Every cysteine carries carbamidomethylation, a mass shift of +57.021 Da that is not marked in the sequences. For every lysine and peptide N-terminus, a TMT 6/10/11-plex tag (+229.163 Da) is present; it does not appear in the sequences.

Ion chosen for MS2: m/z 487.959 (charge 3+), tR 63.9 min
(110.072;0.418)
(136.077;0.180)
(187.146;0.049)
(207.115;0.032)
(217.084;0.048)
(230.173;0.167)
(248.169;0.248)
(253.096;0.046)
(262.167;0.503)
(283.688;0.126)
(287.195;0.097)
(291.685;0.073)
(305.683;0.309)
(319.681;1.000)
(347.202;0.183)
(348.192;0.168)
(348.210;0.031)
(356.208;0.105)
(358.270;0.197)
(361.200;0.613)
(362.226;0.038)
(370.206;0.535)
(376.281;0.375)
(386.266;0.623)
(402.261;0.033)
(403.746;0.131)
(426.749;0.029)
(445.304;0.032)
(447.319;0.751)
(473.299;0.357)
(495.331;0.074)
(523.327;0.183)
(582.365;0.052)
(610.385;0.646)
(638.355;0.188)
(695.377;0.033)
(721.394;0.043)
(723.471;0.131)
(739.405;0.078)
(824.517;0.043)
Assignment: GVHDTLYAK (very strong, 99%)
Mods: only the fixed ones
Calculated mass: 1460.8393 Da
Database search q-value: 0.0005
Source protein: DUF554 domain-containing protein (Dhaf_4952, B8G0K8)
Position in protein: 125-133
Species: Desulfitobacterium hafniense
Order not fixed by the main ion series: none
Fragment ions: [(110.07, "immonium H"), (136.08, "immonium Y"), (217.08, "DT internal"), (230.17, "whole tag"), (253.10, "HD internal"), (262.17, "b3++"), (287.20, "b1"), (319.68, "b4++"), (358.27, "a2"), (361.20, "b5-H2O++"), (370.21, "b5++"), (376.28, "y1"), (386.27, "b2"), (426.75, "b6++"), (447.32, "y2"), (495.33, "a3"), (523.33, "b3"), (610.39, "y3"), (638.36, "b4"), (721.39, "b5-H2O"), (723.47, "y4"), (739.41, "b5"), (824.52, "y5")]

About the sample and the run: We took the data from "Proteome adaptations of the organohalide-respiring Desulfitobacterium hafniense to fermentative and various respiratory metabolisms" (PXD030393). The sample was taken from Desulfitobacterium hafniense DCB-2. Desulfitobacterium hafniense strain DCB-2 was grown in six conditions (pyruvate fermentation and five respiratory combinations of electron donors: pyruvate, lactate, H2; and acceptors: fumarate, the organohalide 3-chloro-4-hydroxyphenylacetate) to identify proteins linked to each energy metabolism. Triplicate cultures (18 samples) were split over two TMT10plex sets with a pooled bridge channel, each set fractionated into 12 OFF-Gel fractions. Sample details: strain: DCB-2; material: cells; extract: OFF-Gel peptide fraction; fraction: 09. The protease here was trypsin. Instrument: Orbitrap Fusion Lumos (fragmentation by HCD).